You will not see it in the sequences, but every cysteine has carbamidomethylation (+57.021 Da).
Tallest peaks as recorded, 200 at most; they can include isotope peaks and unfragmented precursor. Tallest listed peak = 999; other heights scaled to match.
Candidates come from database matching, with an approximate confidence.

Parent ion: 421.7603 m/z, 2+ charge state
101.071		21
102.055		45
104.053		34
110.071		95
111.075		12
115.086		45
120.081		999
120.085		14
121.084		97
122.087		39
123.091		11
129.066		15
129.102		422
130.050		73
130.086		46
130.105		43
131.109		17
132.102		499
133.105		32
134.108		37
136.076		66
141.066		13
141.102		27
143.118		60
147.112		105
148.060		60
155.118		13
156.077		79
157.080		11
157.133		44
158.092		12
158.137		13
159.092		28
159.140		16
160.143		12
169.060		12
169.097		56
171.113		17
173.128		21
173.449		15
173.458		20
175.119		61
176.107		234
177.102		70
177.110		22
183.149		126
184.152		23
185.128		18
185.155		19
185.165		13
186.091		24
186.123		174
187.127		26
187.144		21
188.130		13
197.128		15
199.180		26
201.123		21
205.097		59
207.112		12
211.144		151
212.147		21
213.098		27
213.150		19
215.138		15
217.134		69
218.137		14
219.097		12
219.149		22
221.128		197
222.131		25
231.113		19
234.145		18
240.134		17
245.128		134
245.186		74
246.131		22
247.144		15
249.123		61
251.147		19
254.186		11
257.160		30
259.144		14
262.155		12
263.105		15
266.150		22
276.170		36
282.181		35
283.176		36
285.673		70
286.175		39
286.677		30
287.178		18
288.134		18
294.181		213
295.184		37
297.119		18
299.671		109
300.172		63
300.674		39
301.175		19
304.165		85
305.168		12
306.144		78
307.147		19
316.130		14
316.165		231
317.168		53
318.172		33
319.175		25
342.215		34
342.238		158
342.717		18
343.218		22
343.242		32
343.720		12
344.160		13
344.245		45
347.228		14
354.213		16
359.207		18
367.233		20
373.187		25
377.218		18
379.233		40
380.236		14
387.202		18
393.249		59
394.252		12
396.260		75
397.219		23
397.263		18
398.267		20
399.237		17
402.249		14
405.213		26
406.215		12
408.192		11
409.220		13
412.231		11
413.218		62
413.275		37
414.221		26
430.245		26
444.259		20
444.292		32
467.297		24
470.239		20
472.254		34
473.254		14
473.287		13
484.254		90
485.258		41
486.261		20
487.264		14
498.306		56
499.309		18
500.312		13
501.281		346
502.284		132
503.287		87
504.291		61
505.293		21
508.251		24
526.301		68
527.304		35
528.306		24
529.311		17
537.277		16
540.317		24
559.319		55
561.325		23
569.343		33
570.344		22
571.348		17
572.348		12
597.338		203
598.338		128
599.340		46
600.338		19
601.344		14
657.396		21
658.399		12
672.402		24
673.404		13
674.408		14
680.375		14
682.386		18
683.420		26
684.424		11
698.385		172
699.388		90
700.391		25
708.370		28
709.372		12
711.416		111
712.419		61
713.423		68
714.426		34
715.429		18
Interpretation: GKPFAPLL (prob. 99%)
Modified residues: none; Formula: C42H67N9O9; Precursor mass error: -0.2 ppm; Matched intensity: 41%; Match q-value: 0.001; Species: Escherichia coli; Measured neutral mass: 841.506 Da; Order not fixed by the main ion series: none
Peak labels:
y1 +L: 132.102
y2 +L: 245.186
y3 +P: 342.238
y4 +A: 413.275
y6 +PF: 657.396
y7^2 +K: 393.249
b2 +GK: 186.123
b3 +P: 283.176
b4 +F: 430.245
b5 +A: 501.281
b5^2: 251.147
b6^2 +P: 299.671
b7 +L: 711.416
b2-17: 169.097
b3-17: 266.150
b4-18: 412.231
b4-17: 413.218
b4-17^2: 207.112
b5-17: 484.254
a4: 402.249
a5: 473.287
a7: 683.420
internal APL: 282.181
internal PFA: 316.165
internal KPFA: 444.259
internal PFAPL: 526.301
imm. F: 120.081
imm. F 13C: 121.084
y1 13C: 133.105
b2 13C: 187.127
b6^2 13C: 300.172
b6^2 13C2: 300.674
b6^2 13C3: 301.175
internal PFA 13C: 317.168
y3 13C: 343.242
b4-17 13C: 414.221
b5-17 13C: 485.258
b5-17 13C2: 486.261
b5 13C: 502.284
b5 13C2: 503.287
b5 13C3: 504.291
internal PFAPL 13C: 527.304
internal PFAPL 13C2: 528.306
internal PFAPL 13C3: 529.311
y6 13C: 658.399
a7 13C: 684.424
b7 13C: 712.419

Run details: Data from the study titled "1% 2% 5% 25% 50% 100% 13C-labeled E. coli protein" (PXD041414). Sampled organism(s): Escherichia coli. enzyme=trypsin. Fragmentation: HCD; instrument: Orbitrap Fusion.